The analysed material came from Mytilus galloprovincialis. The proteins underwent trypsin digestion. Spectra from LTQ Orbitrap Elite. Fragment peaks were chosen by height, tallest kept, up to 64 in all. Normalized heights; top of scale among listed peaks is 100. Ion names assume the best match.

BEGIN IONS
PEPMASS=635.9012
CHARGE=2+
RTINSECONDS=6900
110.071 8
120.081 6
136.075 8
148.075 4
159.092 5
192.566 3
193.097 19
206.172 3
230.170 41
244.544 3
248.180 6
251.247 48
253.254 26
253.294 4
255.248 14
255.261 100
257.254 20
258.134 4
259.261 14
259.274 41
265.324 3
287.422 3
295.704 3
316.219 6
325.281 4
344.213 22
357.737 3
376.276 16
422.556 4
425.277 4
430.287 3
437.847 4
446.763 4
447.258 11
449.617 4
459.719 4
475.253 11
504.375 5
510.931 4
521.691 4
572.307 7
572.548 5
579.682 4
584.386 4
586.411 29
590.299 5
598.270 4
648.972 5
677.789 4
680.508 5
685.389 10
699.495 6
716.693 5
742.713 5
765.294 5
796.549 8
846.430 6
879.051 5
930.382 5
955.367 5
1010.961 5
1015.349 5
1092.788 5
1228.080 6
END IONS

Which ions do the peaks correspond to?
y1 376.276; y3 586.411; y4 699.495; y5 796.549; b1 344.213; b2 475.253; b3 572.307; b4 685.389; a1 316.219; a2 447.258; tag ion 230.170

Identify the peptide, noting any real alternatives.
(tmt)-NMPLPLK(tmt)
Reliability: 0.95

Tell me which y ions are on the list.
y1, y3, y4 and y5.